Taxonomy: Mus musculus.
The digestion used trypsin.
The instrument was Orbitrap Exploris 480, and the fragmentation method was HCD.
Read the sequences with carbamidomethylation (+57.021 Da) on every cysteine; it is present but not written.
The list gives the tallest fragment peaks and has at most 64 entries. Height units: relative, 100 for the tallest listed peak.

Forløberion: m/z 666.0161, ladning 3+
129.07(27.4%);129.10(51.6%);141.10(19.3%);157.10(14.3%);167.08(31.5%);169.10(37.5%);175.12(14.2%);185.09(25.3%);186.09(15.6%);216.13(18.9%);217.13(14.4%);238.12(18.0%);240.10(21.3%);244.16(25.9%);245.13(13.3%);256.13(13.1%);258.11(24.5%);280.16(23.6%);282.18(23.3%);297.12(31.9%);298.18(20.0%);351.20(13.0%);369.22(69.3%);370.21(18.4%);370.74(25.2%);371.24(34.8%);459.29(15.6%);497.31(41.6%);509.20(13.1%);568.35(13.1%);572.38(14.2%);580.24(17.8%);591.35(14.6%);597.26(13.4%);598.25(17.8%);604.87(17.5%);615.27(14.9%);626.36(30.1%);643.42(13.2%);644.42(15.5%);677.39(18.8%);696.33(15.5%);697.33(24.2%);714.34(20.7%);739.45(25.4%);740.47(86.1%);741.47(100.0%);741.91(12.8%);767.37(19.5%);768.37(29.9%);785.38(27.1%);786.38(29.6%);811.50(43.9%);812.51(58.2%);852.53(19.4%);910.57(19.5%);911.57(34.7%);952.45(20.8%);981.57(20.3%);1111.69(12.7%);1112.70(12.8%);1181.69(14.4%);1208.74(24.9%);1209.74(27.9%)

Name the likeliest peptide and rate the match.
AGEQQETASLELLKEPPR
Confidence: 0.99

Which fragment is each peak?
129.07 b2 | 175.12 y1 | 240.10 b3-H2O | 258.11 b3 | 369.22 y3 | 591.35 y10²⁺ | 626.36 y5 | 677.39 y12²⁺ | 739.45 y6 | 741.91 y13²⁺ | 852.53 y7 | 981.57 y8 | 1181.69 y10

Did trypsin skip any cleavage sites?
Missed after K14; count 1.

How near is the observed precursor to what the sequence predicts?
From the calculated m/z, 666.0164, an error of -0.4 ppm follows.

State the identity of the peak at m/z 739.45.
m/z: 739.45 | Ion: y6 | Description: the last 6 residues (LKEPPR), charge 1+